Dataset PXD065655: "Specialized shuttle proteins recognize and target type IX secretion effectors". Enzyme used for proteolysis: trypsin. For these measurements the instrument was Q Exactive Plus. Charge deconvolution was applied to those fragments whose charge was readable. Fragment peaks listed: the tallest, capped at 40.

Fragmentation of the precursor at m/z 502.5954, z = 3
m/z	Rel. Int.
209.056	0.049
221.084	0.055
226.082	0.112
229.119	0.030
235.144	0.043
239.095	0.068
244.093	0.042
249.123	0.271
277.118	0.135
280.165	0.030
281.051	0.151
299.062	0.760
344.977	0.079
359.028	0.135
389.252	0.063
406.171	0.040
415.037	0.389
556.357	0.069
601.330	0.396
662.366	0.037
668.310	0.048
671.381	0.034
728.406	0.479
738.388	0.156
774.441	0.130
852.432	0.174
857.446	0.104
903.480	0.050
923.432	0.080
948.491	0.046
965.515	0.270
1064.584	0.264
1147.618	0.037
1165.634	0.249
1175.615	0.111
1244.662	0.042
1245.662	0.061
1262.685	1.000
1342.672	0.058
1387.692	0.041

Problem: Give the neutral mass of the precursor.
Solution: Computed: 1504.764 Da. Method: (m/z − 1.00728) × 3.

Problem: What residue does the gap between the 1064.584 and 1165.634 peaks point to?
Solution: The gap is 101.050, which matches threonine (T), residue mass 101.048.

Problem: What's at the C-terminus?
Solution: Arginine, i.e. R.

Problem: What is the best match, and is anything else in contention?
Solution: {"ENPTVLNHPDLTR": "99%"}

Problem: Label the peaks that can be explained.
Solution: {"389.252": "y3+", "601.330": "y5+", "738.388": "y6+", "852.432": "y7+", "965.515": "y8+", "1064.584": "y9+", "1165.634": "y10+", "1262.685": "y11+", "244.093": "b2+", "948.491": "y8-NH3+", "1147.618": "y10-H2O+", "1245.662": "y11-NH3+", "226.082": "b2-H2O+", "229.119": "DL internal", "662.366": "PTVLNH internal"}